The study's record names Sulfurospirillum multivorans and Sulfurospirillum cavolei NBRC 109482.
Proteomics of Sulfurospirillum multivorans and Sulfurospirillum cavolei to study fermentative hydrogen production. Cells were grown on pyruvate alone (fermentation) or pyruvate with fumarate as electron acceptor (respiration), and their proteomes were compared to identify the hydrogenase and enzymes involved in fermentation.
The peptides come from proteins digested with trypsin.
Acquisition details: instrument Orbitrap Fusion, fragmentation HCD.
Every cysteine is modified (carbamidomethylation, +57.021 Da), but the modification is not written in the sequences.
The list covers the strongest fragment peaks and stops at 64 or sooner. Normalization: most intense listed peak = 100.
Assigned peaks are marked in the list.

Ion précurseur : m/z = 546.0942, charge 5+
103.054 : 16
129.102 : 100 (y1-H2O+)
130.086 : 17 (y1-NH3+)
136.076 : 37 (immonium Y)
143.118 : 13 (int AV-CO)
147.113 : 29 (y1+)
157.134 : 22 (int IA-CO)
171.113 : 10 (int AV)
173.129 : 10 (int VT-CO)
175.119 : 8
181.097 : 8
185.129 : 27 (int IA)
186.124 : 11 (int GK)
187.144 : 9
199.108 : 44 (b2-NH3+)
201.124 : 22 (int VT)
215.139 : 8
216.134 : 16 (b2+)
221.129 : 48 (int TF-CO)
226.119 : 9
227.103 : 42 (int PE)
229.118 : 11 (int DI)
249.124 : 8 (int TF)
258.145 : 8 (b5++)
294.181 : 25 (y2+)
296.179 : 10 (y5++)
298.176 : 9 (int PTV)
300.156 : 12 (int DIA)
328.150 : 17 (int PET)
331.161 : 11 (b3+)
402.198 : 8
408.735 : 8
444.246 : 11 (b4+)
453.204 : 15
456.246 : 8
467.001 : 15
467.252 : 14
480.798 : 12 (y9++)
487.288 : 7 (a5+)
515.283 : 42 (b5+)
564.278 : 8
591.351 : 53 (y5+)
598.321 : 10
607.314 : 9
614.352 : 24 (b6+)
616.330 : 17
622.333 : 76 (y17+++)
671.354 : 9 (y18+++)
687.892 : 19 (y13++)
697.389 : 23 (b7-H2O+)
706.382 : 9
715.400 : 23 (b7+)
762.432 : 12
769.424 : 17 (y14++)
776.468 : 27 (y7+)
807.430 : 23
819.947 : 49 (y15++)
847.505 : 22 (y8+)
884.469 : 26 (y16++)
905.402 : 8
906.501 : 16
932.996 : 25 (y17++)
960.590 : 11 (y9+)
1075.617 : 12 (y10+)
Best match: SKDIAVTFPETYGNKDLAGKPTVFK
Match confidence: 0.99
Not ruled out: nothing close
Mods: none
Elemental formula: C125H196N30O38
Bonds covered: 18 of 24
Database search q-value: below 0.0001
Source protein: Trigger factor (tig, A0AA86APX4)
Residues: 215-239
Protein's organism: Sulfurospirillum multivorans
Neutral mass: 2725.435 Da